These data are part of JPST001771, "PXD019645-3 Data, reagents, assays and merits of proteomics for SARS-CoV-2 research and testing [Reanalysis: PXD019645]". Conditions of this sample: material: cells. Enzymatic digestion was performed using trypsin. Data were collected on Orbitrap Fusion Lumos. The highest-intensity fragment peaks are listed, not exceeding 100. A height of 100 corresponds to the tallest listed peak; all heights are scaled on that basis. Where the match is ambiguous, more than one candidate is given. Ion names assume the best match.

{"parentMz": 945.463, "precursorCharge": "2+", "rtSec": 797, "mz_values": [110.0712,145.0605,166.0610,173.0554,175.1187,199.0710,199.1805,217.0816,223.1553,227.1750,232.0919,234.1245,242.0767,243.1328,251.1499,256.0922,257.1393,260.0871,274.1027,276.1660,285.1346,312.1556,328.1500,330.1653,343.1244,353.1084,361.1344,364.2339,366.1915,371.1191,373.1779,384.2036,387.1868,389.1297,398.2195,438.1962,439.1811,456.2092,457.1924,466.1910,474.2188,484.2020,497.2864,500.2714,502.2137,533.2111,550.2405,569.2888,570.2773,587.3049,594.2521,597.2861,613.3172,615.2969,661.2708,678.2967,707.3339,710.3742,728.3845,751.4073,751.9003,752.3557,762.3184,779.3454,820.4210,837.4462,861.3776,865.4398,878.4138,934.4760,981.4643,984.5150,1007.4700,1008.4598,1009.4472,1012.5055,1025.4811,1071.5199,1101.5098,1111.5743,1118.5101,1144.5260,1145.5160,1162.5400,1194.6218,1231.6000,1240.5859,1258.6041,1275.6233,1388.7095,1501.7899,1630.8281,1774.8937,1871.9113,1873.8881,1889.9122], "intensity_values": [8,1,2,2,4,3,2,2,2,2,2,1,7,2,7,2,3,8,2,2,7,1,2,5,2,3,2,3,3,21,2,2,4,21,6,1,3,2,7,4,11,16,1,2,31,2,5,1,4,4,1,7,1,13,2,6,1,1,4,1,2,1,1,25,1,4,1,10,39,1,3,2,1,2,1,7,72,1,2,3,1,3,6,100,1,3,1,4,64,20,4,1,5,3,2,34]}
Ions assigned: 110.0712 imm. H | 145.0605 a(2)+ | 173.0554 b(2)+ | 175.1187 y(1)+ | 199.0710 SE-H2O internal | 199.1805 LI-CO internal | 217.0816 SE internal | 223.1553 LH-CO internal | 227.1750 LI internal | 232.0919 a(3)+ | 242.0767 b(3)-H2O+ | 243.1328 EL internal | 251.1499 LH internal | 256.0922 GSE-H2O internal | 257.1393 HF-CO internal | 260.0871 b(3)+ | 274.1027 GSE internal | 276.1660 y(2)+ | 285.1346 HF internal | 312.1556 SEL-H2O internal | 330.1653 SEL internal | 361.1344 a(4)+ | 364.2339 ILH internal | 371.1191 b(4)-H2O+ | 373.1779 y(3)-NH3+ | 384.2036 HFV internal | 387.1868 GSEL internal | 389.1297 b(4)+ | 398.2195 LHF internal | 474.2188 a(5)+ | 484.2020 b(5)-H2O+ | 497.2864 LHFV internal | 502.2137 b(5)+ | 533.2111 y(4)-NH3+ | 550.2405 y(4)+ | 587.3049 a(6)+ | 597.2861 b(6)-H2O+ | 615.2969 b(6)+ | 661.2708 y(5)-NH3+ | 678.2967 y(5)+ | 710.3742 b(7)-H2O+ | 728.3845 b(7)+ | 762.3184 y(6)-NH3+ | 779.3454 y(6)+ | 837.4462 a(8)+ | 865.4398 b(8)+ | 878.4138 y(7)+ | 984.5150 a(9)+ | 1007.4700 y(8)-H2O+ | 1008.4598 y(8)-NH3+ | 1012.5055 b(9)+ | 1025.4811 y(8)+ | 1111.5743 b(10)+ | 1144.5260 y(9)-H2O+ | 1145.5160 y(9)-NH3+ | 1162.5400 y(9)+ | 1194.6218 b(11)-H2O+ | 1258.6041 y(10)-NH3+ | 1275.6233 y(10)+ | 1388.7095 y(11)+ | 1501.7899 y(12)+ | 1630.8281 y(13)+ | 1774.8937 y(15)+ | 1889.9122 prec+
Putative peptide: DGSELILHFVTQC[Carbamidomethyl]NTR
Confidence: 0.99
Share of listed intensity explained: 91%
Backbone bonds with an ion: 14 of 15
Neutral mass: 1888.911 Da
Residues whose order the peaks leave open: C13-N14